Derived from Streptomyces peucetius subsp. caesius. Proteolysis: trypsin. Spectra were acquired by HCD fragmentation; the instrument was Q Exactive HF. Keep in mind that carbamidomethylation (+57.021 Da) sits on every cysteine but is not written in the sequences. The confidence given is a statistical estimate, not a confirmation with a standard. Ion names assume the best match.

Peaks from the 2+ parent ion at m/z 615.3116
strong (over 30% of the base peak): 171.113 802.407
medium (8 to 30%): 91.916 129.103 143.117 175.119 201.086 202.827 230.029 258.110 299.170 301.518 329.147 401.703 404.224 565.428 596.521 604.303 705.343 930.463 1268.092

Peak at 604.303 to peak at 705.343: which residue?
The interval measures 101.040 and matches threonine (T), residue mass 101.048.

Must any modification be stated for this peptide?
None to report.

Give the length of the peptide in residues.
13 residues in total.

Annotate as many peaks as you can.
y1 175.119, y4 404.224, y6 604.303, y7 705.343, y8 802.407, y8++ 401.703, y10 930.463, b2 171.113, a2 143.117, internal AE 201.086, internal AEG 258.110, internal AEGA 329.147

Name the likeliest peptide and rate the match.
VAEGAPTAEGTAR
Certainty: confident

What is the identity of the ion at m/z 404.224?
Assignment for m/z 404.224: y4, i.e. the last 4 residues (GTAR), charge 1+.

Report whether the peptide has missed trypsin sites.
Missed cleavages: none.

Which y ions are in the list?
y1, y4, y6, y7, y8 and y10.

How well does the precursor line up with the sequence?
+3.1 ppm, based on a calculated m/z of 615.3097.